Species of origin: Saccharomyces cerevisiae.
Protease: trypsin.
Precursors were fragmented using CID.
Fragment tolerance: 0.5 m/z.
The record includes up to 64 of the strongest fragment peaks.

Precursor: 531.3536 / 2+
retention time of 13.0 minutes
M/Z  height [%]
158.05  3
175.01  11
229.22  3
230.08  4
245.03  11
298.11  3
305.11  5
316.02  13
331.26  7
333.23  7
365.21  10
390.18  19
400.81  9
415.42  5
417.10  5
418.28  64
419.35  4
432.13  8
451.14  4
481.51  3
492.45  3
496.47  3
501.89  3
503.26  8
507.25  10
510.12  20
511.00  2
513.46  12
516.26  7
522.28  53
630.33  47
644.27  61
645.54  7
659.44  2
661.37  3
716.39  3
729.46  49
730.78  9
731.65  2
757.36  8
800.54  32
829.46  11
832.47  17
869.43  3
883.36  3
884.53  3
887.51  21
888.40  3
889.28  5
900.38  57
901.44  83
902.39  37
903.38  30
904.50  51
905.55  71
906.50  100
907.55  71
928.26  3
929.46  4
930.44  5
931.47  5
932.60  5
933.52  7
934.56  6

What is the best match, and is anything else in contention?
(itraq8)-IIVVASR
ID confidence: fairly high, 95%

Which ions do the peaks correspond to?
158.05	y1-NH3
175.01	y1
245.03	y2-NH3
316.02	y3-NH3
333.23	y3
390.18	a1
418.28	b1
419.35	b1 M+1
432.13	y4
503.26	a2
522.28	parent-H2O(2+)
630.33	b3
644.27	y6
729.46	b4
800.54	b5
869.43	b6-H2O
887.51	b6
888.40	b6 M+1

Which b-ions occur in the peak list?
b1, b3, b4, b5 and b6.

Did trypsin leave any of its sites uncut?
No, none.

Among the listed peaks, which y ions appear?
y1, y3, y4 and y6.